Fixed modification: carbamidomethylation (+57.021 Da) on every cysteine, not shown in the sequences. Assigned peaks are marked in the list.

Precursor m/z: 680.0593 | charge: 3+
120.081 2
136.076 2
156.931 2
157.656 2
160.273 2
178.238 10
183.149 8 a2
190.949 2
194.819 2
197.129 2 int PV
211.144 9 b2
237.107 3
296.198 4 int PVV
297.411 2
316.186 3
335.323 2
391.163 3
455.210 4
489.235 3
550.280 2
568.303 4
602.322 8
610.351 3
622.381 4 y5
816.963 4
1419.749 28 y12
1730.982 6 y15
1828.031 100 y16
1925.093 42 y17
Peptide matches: {"IPPVVIPALENCLPPRPR": "90%"}
Formula: C93H156N26O23S; Precursor mass error: +0.2 ppm; Intensity explained: 76%; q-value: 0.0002; Protein's organism: Trichoplusia ni

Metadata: The study's record names Spodoptera frugiperda and Trichoplusia ni. Recorded for this sample: strain: High Five; material: cells; extract: tryptic peptides, high pH reversed-phase prefractionated; method: MaxQuant Andromeda peak list, HCD FTMS. Digestion was done with trypsin. Where isotope peaks gave a fragment's charge, it was converted to its singly charged m/z.